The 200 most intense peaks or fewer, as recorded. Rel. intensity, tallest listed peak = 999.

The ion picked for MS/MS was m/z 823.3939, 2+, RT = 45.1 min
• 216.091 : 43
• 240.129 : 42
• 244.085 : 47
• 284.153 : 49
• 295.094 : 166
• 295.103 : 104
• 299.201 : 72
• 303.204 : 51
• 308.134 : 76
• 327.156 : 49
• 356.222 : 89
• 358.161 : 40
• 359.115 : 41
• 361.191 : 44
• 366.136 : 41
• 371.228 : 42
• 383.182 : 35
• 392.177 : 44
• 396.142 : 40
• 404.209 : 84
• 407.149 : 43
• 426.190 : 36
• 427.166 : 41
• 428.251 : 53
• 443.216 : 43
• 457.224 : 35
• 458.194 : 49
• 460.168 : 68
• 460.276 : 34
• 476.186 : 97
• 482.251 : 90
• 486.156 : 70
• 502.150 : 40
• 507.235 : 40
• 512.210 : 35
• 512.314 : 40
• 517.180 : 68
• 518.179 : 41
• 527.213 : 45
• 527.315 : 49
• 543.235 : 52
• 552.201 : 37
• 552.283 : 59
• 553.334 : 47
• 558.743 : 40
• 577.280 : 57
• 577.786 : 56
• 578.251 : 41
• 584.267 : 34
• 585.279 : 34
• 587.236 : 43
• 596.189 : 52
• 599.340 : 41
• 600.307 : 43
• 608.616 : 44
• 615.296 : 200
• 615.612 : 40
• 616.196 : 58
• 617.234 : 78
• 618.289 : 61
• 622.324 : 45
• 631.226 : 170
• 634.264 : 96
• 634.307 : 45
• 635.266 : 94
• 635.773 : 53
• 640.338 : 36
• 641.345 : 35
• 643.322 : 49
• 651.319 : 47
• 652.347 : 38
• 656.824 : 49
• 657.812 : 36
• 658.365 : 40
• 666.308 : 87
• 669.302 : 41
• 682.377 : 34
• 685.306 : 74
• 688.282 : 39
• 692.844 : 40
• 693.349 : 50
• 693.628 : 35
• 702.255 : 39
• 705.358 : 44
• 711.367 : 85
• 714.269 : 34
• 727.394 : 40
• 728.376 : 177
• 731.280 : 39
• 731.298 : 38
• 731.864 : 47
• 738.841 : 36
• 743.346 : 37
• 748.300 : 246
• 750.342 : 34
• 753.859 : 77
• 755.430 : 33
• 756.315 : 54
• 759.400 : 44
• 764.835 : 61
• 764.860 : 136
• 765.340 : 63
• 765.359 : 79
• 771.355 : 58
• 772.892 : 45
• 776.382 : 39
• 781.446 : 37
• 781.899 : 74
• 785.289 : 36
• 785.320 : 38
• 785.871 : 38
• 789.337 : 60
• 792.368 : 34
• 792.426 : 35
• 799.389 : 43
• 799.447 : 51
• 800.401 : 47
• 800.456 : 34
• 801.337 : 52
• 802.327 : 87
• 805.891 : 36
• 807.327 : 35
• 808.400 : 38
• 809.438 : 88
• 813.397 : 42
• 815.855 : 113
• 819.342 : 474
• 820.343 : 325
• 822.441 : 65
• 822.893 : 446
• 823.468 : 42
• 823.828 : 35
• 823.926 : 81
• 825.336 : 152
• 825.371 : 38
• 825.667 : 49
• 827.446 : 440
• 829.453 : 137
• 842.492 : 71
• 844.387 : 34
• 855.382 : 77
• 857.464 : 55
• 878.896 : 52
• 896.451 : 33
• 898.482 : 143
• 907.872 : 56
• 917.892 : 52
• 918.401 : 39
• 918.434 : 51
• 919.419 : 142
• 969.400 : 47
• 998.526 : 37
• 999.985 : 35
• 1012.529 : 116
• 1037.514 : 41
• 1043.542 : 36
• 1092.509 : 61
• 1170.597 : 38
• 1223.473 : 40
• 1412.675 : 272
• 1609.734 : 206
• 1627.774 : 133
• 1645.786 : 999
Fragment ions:
- 240.129: b2-H2O
- 358.161: int. IED
- 359.115: int. NED
- 371.228: b3
- 457.224: int. EDLV
- 458.194: y4-H2O
- 460.168: int. TNED
- 476.186: y4
- 482.251: b4-H2O
- 577.280: b11-NH3++
- 577.786: b11-NH3++ M+1
- 615.296: b5
- 617.234: y6-NH3
- 634.264: y6
- 634.307: b12-NH3++
- 728.376: b6
- 731.280: y7-NH3
- 748.300: y7
- 764.860: b14++
- 765.359: b14++ M+1
- 799.447: a7
- 800.456: a7 M+1
- 801.337: y8-H2O
- 802.327: y8-NH3
- 809.438: b7-H2O
- 819.342: y8
- 820.343: y8 M+1
- 827.446: b7
- 898.482: b8
- 1012.529: b9
- 1170.597: b11
- 1645.786: precursor
Best match: EKIEDLVANGTNEDV
How sure: confident, 99%
Mods: none
Error: -6.7 ppm
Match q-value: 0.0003
Specificity: one end was not made by the enzyme

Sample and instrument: Protease for the digest: trypsin.